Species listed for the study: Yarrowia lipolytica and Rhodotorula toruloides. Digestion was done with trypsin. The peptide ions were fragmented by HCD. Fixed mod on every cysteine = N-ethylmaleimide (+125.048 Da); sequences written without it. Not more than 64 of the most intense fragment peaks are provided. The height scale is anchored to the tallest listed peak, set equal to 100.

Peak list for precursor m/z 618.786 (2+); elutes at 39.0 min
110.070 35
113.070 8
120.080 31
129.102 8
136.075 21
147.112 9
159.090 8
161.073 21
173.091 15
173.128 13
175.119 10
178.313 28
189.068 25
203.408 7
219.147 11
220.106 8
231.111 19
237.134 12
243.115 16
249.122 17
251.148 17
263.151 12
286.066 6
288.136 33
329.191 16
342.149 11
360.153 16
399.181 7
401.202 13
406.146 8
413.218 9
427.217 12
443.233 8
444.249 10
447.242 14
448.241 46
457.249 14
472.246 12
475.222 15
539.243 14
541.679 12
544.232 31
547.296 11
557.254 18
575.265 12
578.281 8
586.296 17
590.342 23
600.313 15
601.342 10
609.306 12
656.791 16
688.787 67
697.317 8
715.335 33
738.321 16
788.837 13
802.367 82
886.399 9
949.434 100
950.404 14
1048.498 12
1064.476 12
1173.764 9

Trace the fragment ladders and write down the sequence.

For precursor m/z 618.786 and charge 2+: neutral mass 1235.557 Da.

Beginning at water plus a proton (19.018), read the y ions from the C-terminus:
y2 173.091: +154.073 = a gap that fits G + P (order open)
y3 329.191: +156.100 = R
y4 457.249: +128.058 = Q
y5 586.296: +129.047 = E
y6 715.335: +129.039 = E
y7 802.367: +87.032 = S
y8 949.434: +147.067 = F
y9 1048.498: +99.064 = V
Last y ion to MH+: 188.07 = a gap that fits G + M, or S + T (order open)

b series, read from the N-terminus, beginning at a proton (1.007):
b2 189.068: +188.061 = a gap that fits G + M, or S + T (order open)
b3 288.136: +99.068 = V
b ion 1064.476: +776.340 = a gap, left open
Gap from the last b ion to MH+ - H2O: 154.08 = a gap that fits G + P (order open)

Putting the steps together: <gap 188.061>VFSEEQR<gap 154.073>. This is not a full sequence.

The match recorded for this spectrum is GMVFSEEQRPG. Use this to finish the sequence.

GM weighs 188.062, for the gap of 188.061.
PG weighs 154.074, for the gap of 154.073.
Calculated mass 1235.560 Da; observed 1235.557 Da.

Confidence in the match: 99%
Fragment annotation: 120.08 Imm-F, 161.07 a2+, 173.09 y2+, 189.07 b2+, 288.14 b3+, 329.19 y3+, 457.25 y4+, 475.22 y8++, 586.30 y5+, 697.32 y6-H2O+, 715.34 y6+, 802.37 y7+, 949.43 y8+, 1048.50 y9+, 1064.48 b9+